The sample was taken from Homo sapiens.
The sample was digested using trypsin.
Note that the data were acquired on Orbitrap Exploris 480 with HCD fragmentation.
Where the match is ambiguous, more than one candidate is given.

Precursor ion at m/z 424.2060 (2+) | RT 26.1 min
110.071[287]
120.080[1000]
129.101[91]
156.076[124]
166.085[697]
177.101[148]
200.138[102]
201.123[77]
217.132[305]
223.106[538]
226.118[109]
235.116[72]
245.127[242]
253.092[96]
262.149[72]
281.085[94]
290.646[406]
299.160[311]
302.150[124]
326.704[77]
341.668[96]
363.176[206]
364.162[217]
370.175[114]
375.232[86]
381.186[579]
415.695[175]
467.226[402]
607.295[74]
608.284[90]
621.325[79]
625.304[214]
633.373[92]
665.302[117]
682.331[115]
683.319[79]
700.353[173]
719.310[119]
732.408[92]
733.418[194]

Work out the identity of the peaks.
166.09: y1
223.11: y2
370.18: y3
467.23: y4
719.31: y6
381.19: b3
625.30: b5
682.33: b6
341.67: b6++
226.12: b2-H2O
363.18: b3-H2O
364.16: b3-NH3
607.30: b5-H2O
608.28: b5-NH3
665.30: b6-NH3
415.70: parent-NH3++
217.13: int. PF-CO
235.12: int. HP
245.13: int. PF
253.09: int. DH
302.15: int. PFG
110.07: imm(H)
120.08: imm(F)

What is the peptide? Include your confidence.
KDHPFGF
Assignment confidence: confident